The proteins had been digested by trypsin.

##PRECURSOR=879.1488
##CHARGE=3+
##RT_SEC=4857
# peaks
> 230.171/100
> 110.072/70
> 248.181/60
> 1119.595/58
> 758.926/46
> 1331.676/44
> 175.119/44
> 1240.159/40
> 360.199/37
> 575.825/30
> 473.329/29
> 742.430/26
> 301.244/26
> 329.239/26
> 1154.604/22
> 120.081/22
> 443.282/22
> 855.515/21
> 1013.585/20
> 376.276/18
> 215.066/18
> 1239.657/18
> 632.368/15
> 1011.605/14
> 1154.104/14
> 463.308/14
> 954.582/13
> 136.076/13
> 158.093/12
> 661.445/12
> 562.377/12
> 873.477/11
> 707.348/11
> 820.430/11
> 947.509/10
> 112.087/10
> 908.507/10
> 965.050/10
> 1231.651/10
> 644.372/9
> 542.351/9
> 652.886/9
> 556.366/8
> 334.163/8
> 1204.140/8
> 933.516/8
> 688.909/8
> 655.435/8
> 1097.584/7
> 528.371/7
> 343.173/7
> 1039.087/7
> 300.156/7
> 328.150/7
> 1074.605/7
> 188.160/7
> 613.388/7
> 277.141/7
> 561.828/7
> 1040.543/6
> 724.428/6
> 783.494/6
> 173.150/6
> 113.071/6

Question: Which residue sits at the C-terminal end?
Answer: R (arginine).

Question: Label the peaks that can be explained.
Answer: 175.119 y1 +R, 360.199 y4 +GGA, 707.348 y7 +FAE, 820.430 y8 +L, 933.516 y9 +L, 1119.595 y10 +W, 1331.676 y12 +PD, 947.509 y17 2+, 1040.543 y19 2+ +GE, 1154.104 y21 2+ +NL, 329.239 b1 +(tmt)-V, 443.282 b2 +N, 556.366 b3 +L, 613.388 b4 +G, 742.430 b5 +E, 855.515 b6 +L, 954.582 b7 +V, 1011.605 b8 +G, 652.886 b10 2+ +HR, 758.926 b12 2+ +PD, 908.507 b14 2+ +WL, 965.050 b15 2+ +L, 158.093 y1-NH3, 343.173 y4-NH3, 644.372 b10-NH3 2+, 301.244 a1, 528.371 a3, 873.477 prec-NH3 3+, 300.156 internal LGE, 110.072 Imm-H, 112.087 Imm-R-NH3, 120.081 Imm-F, 230.171 tag ion, 1154.604 y21 2+ isotope

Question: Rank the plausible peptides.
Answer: (tmt)-VNLGELVGHRPDWLLFAEGGAR
Posterior probability: 99%

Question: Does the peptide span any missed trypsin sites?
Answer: Missed cleavages: none.

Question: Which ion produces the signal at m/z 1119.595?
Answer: That's y10 at m/z 1119.595, in other words the last 10 residues (WLLFAEGGAR), charge 1+.

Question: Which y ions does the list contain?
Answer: y1, y4, y7, y8, y9, y10, y12, y17, y19 and y21.

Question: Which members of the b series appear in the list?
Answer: b1, b2, b3, b4, b5, b6, b7, b8, b10, b12, b14 and b15.